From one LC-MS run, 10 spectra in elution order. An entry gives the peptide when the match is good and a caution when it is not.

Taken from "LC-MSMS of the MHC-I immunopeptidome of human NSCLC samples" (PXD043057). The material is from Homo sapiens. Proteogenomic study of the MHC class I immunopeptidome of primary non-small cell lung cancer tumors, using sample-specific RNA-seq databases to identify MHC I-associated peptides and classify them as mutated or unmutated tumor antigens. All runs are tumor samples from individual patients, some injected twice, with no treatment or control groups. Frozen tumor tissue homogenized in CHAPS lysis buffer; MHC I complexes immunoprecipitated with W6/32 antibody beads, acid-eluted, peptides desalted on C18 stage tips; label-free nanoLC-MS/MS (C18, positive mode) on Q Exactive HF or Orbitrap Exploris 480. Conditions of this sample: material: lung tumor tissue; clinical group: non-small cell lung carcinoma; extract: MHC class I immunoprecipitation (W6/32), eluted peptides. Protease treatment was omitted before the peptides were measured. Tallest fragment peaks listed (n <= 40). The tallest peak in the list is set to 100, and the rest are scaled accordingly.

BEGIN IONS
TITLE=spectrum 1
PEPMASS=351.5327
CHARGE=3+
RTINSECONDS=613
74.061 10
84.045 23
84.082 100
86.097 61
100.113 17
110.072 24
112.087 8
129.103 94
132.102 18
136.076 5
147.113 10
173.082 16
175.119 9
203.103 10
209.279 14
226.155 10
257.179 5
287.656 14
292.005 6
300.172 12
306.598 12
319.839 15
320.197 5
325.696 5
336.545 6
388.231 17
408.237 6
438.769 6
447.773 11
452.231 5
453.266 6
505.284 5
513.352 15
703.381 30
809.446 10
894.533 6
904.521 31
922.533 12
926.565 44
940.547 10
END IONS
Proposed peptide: SRFQATSKK, fair
Interpreted peaks:
y1++ 74.06
Q-NH3 immonium 84.05
K-NH3 immonium 84.08
R-NH3 immonium 112.09
y1-H2O 129.10
y1 147.11
y7 809.45

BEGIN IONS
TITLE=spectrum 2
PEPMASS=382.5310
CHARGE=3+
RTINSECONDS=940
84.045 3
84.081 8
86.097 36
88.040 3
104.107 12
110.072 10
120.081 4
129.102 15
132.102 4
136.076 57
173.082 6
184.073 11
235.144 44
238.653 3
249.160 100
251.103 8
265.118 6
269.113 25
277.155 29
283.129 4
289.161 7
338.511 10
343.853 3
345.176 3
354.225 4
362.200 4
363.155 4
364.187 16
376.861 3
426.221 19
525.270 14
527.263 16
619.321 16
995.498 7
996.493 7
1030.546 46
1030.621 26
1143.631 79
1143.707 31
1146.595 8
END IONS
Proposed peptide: ARYIDTHNR, good
Precursor mass error: -2.3 ppm; Bonds covered: 3 of 8; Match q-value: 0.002; Source protein: Serine/threonine-protein kinase PLK2 (PLK2, Q9NYY3)
Interpreted peaks:
L/I immonium 86.10
D immonium 88.04
H immonium 110.07
Y immonium 136.08
y2 289.16
prec-NH3+++ 376.86
y3 426.22
y4 527.26
b5 619.32

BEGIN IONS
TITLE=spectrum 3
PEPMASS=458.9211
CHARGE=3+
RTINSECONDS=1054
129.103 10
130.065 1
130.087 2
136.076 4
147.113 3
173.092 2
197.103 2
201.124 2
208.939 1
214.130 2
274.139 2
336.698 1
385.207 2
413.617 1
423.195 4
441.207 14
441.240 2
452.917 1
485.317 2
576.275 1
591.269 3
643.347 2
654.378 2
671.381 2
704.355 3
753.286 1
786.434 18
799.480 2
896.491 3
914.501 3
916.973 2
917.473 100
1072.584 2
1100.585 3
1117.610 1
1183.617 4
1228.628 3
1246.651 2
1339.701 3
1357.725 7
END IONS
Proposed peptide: SRIKGEKDWQK, good
Precursor mass error: -0.1 ppm; Bonds covered: 6 of 10; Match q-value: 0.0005; Source protein: DNA topoisomerase 1 (TOP1, P11387)
Interpreted peaks:
y1-H2O 129.10
y1-NH3 130.09
y1 147.11
prec-H2O+++ 452.92
b4 485.32
y4 576.28
b6 671.38
b7 799.48
b8-H2O 896.49
b8 914.50
a9 1072.58
b9 1100.59
b10 1228.63

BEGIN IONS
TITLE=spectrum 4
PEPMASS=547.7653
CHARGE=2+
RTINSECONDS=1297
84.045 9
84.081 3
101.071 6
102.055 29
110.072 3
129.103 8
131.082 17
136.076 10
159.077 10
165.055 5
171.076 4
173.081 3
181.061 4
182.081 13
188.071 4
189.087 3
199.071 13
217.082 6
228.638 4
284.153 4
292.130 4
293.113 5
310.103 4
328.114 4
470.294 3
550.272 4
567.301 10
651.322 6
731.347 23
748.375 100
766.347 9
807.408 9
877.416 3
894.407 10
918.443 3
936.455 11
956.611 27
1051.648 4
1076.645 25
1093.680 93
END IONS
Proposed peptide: SAEEESTLTK, tentative
Interpreted peaks:
E-H2O immonium 84.05
K-NH3 immonium 84.08
E immonium 102.06
y1-H2O 129.10
a2 131.08
b2 159.08
y7 807.41
y8-H2O 918.44
y8 936.46

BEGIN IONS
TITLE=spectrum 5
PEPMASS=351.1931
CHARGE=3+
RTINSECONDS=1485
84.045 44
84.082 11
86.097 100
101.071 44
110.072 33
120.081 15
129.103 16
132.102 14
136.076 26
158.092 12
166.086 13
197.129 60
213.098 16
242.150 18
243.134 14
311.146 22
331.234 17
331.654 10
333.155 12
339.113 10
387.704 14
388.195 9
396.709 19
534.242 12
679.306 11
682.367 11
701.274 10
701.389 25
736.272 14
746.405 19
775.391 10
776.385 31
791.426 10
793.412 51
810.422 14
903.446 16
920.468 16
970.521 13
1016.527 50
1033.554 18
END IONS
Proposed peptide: QLQERHQL, firm
Precursor mass error: +0.4 ppm; Bonds covered: 4 of 7; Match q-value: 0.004; Source protein: Serine/threonine-protein kinase 10 (STK10, O94804)
Interpreted peaks:
E-H2O immonium 84.05
L/I immonium 86.10
a1 101.07
H immonium 110.07
y1 132.10
b2 242.15
y2-NH3 243.13
b6-H2O++ 387.70
b6-NH3++ 388.20
b6++ 396.71
y5 682.37
b6-NH3 775.39
y6 810.42
b7-NH3 903.45
b7 920.47

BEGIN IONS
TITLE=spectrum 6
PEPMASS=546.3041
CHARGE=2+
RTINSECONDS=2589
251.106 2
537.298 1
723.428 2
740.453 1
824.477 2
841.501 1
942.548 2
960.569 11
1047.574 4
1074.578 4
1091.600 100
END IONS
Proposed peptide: RRNTVLTTM, good
Precursor mass error: +1.8 ppm; Bonds covered: 3 of 8; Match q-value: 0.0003; Source protein: Dedicator of cytokinesis protein 8 (DOCK8, Q8NF50)
Interpreted peaks:
y2 251.11
prec-H2O++ 537.30
b6-NH3 723.43
b6 740.45
b7-NH3 824.48
b7 841.50
b8 942.55
prec 1091.60

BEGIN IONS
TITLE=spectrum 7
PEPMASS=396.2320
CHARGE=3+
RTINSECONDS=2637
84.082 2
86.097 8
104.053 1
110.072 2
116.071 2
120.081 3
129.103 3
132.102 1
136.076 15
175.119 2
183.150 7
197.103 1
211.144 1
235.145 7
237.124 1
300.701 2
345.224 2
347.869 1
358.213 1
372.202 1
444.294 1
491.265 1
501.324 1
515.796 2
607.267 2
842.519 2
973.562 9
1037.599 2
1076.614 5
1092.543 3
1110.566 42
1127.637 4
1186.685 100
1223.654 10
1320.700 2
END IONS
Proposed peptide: GRMLERVIGR, good
Precursor mass error: -1.9 ppm; Bonds covered: 6 of 9; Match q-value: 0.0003; Source protein: Phospholipid-transporting ATPase IF (ATP11B, Q9Y2G3)
Interpreted peaks:
L/I immonium 86.10
M immonium 104.05
y1 175.12
b2-NH3 197.10
y5++ 300.70
y3 345.22
b6++ 372.20
y4 444.29
y7 842.52
y8 973.56
prec 1186.69

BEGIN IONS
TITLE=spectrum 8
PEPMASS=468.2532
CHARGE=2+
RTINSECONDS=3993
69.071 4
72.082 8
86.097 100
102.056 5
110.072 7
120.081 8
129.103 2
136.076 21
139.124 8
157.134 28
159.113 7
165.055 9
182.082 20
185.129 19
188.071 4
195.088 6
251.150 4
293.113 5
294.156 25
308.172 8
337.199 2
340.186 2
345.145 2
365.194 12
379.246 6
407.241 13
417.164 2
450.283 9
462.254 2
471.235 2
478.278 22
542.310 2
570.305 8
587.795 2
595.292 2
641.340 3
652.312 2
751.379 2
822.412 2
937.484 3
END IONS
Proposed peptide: IAVGHIYY, firm
Precursor mass error: +0.6 ppm; Bonds covered: 7 of 7; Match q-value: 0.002; Source protein: Derlin-3 (DERL3, Q96Q80)
Interpreted peaks:
V immonium 72.08
L/I immonium 86.10
H immonium 110.07
Y immonium 136.08
a2 157.13
y1 182.08
b2 185.13
internal-GH 195.09
internal-HI 251.15
internal-VGH 294.16
internal-GHI 308.17
y2 345.15
internal-AVGH 365.19
internal-VGHI 407.24
a5 450.28
internal-GHIY 471.24
b5 478.28
y4 595.29
y5 652.31
y6 751.38
y7 822.41

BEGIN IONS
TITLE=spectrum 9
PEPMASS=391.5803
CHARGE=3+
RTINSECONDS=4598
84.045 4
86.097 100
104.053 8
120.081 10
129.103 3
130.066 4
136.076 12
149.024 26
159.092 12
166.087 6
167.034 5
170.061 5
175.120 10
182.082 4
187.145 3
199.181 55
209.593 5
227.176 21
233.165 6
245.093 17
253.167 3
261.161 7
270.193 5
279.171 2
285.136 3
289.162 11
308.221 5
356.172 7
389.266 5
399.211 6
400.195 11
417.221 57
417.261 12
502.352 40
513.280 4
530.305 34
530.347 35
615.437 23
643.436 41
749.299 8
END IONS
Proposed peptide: IRFILIQNR, firm
Precursor mass error: +0.1 ppm; Bonds covered: 7 of 8; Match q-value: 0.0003; Source protein: AP-2 complex subunit sigma (AP2S1, P53680)
Interpreted peaks:
Q-NH3 immonium 84.05
L/I immonium 86.10
F immonium 120.08
y1 175.12
internal-IL-CO 199.18
internal-IL 227.18
internal-FI-CO 233.17
b2-NH3 253.17
internal-FI 261.16
b2 270.19
y2 289.16
a3 389.27
y3-H2O 399.21
y3-NH3 400.20
y3 417.22
b3 417.26
a4 502.35
y4-NH3 513.28
y4 530.31
b4 530.35
a5 615.44
b5 643.44

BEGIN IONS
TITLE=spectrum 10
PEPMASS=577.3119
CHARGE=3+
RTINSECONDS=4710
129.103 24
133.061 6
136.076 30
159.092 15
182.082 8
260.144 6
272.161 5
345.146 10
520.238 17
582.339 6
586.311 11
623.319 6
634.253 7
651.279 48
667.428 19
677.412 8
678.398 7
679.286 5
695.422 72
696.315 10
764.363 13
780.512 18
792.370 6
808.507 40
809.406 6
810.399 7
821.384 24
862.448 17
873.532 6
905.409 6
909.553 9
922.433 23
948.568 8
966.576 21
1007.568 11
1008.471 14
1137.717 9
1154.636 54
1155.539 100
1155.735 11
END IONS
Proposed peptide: QLRPSLITGIMKDSGN, firm
Precursor mass error: -3.1 ppm; Bonds covered: 8 of 15; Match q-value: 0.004; Source protein: Glutathione S-transferase kappa 1 (GSTK1, Q9Y2Q3)
Interpreted peaks:
y1 133.06
internal-MK 260.14
internal-ITG 272.16
y5 520.24
b5 582.34
y6-NH3 634.25
y6 651.28
a6 667.43
b6-H2O 677.41
b6-NH3 678.40
b6 695.42
y7 764.36
a7 780.51
b7 808.51
y8 821.38
y9-NH3 905.41
b8 909.55
y9 922.43
b9-H2O 948.57
b9 966.58